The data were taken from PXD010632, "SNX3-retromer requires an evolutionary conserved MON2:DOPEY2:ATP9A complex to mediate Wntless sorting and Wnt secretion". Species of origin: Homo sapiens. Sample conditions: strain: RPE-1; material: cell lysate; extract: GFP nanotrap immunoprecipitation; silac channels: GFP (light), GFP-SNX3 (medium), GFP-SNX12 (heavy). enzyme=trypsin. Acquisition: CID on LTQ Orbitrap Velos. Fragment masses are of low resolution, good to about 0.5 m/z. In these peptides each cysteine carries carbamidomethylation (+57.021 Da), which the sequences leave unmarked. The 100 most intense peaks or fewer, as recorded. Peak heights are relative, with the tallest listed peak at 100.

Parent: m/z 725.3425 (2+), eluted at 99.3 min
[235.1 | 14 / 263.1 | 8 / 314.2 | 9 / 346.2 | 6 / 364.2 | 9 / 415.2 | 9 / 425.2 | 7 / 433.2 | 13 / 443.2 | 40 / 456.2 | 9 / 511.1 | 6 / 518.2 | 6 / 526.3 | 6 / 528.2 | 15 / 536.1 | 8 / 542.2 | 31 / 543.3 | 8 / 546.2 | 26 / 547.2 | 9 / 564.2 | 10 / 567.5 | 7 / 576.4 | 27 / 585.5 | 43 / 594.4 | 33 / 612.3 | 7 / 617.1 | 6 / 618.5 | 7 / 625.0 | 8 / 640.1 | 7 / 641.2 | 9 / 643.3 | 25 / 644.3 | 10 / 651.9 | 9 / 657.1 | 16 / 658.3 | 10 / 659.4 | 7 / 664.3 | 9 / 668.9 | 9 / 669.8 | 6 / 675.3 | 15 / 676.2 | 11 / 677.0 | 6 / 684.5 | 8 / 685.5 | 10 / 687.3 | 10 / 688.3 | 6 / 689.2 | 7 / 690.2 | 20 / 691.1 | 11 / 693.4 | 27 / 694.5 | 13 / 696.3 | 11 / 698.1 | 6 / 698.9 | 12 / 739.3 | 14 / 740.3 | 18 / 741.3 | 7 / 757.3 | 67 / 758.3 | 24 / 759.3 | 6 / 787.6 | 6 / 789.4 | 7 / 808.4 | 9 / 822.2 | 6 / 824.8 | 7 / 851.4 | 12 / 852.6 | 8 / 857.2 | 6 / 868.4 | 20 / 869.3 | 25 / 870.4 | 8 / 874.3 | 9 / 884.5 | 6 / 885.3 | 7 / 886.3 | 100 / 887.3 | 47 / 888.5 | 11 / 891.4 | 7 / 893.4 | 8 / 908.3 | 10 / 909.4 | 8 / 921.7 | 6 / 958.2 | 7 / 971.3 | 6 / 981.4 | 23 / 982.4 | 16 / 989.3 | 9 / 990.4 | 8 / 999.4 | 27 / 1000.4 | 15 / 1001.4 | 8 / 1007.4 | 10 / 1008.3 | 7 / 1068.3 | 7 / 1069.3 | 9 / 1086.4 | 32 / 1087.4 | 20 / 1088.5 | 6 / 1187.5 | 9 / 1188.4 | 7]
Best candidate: DFTSLENTVEER[Label:13C(6)15N(4)]
Est. probability: 99%
Alternative assignments: n/a
Modified residues: a heavy SILAC label on R12
Calculated monoisotopic mass: 1448.6659 Da
Cleavages seen: 9 of 11
Stretches of unproven order: D1-F2, E11-R12
Annotated peaks: 886.3 = y7, 757.3 = y6, 887.3 = y7 M+1, 585.5 = y10-H2O++, 443.2 = y3, 594.4 = y10++, 1086.4 = y9, 542.2 = y4, 999.4 = y8, 693.4 = b6, 546.2 = b5-H2O, 869.3 = y7-NH3, 643.3 = y5, 758.3 = y6 M+1, 981.4 = y8-H2O, 868.4 = y7-H2O, 1087.4 = y9 M+1, 740.3 = y6-NH3, 982.4 = y8-H2O M+1, 675.3 = b6-H2O, 1000.4 = y8 M+1, 235.1 = a2, 739.3 = y6-H2O, 694.5 = b6 M+1, 433.2 = b4-H2O, 644.3 = y5 M+1, 1007.4 = b9, 908.3 = b8, 564.2 = b5, 314.2 = y2, 1187.5 = y10, 989.3 = b9-H2O, 364.2 = b3, 547.2 = b5-H2O M+1, 870.4 = y7-NH3 M+1, 263.1 = b2, 543.3 = y4 M+1, 1008.3 = b9 M+1, 891.4 = b8-NH3, 1188.4 = y10 M+1, 425.2 = y3-H2O, 789.4 = b7-H2O, 741.3 = y6-NH3 M+1, 346.2 = b3-H2O